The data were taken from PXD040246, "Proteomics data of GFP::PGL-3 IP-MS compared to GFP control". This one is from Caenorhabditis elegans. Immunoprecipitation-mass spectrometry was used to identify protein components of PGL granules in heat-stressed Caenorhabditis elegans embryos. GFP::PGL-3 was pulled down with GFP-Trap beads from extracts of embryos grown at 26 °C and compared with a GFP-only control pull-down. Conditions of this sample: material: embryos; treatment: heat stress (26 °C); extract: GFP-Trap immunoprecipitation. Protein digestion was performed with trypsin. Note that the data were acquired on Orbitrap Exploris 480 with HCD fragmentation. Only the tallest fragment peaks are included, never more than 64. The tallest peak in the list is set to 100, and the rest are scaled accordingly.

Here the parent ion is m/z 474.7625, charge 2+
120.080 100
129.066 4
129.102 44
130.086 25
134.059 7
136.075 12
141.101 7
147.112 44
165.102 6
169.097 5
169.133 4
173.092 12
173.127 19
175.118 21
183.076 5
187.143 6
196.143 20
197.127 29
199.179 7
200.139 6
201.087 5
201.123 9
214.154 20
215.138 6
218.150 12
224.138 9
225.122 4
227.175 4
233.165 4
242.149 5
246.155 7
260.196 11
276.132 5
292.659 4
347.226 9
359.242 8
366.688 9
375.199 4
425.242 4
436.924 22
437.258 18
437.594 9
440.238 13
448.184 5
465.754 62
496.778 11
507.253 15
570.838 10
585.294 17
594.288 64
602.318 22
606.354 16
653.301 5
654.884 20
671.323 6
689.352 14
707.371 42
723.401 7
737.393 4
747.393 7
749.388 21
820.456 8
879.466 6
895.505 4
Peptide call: QLLSC(cam)SLK (99%)
Modified residues: carbamidomethylation on C5; Monoisotopic mass: 947.5110 Da; Precursor error: -0.6 ppm; Share of listed intensity explained: 38%; Bond coverage: 7 of 7; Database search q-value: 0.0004; Taxon: Caenorhabditis elegans; Observed mass: 947.510 Da
Annotated peaks: y(1)-H2O (129.10), y(1)-NH3 (130.09), y(1) (147.11), a(2) (214.15), b(2)-H2O (224.14), b(2)-NH3 (225.12), b(2) (242.15), y(2) (260.20), y(3) (347.23), int LSC(cam)S (448.18), precursor-H2O 2+ (465.75), y(4) (507.25), y(5) (594.29), y(6) (707.37), y(7) (820.46)